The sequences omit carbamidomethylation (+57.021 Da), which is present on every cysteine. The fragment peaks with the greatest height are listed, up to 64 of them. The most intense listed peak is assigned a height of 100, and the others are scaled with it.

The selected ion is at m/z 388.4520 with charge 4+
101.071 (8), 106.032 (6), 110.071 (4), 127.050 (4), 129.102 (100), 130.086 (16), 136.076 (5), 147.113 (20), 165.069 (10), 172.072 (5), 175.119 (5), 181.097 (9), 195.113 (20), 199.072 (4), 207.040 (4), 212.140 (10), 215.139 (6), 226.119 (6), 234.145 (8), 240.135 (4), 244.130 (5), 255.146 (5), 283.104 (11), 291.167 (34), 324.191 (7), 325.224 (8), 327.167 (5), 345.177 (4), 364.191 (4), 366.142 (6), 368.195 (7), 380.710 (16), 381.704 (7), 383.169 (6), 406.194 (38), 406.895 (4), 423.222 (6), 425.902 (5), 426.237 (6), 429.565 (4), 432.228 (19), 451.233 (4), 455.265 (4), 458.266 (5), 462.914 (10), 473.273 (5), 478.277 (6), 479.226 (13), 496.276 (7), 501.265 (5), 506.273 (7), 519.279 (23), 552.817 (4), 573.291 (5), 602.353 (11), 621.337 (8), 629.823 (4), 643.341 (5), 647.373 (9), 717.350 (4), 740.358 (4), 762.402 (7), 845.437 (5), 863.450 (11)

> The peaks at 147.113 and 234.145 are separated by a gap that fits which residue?
The step is 87.032; serine (S) has residue mass 87.032 and matches it.

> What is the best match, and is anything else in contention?
M[+15.9949]QGNLKTDKLDGSK
Confidence: high, 99%

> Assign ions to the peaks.
101.071 = Imm-Q, 129.102 = y1-H2O, 130.086 = y1-NH3, 147.113 = y1, 234.145 = y2, 291.167 = y3, 324.191 = y6++, 327.167 = internal KTD-H2O, 345.177 = internal KTD, 381.704 = y7++, 383.169 = b4-CH4SO, 406.194 = y4, 406.895 = y11+++, 423.222 = y8-H2O++, 425.902 = y12+++, 426.237 = y12+++ M+1, 432.228 = y8++, 458.266 = internal LKTD, 473.273 = internal KTDK, 496.276 = y9++, 501.265 = y5-H2O, 519.279 = y5, 552.817 = y10++, 647.373 = y6, 762.402 = y7, 845.437 = y8-H2O, 863.450 = y8

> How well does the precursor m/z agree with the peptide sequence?
m/z calculated: 388.4515. Resulting error: +1.2 ppm.

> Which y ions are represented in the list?
y1, y2, y3, y4, y5, y6, y7, y8, y9, y10, y11 and y12.

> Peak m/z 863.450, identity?
The peak at m/z 863.450 belongs to y8, i.e. the last 8 residues (TDKLDGSK), charge 1+.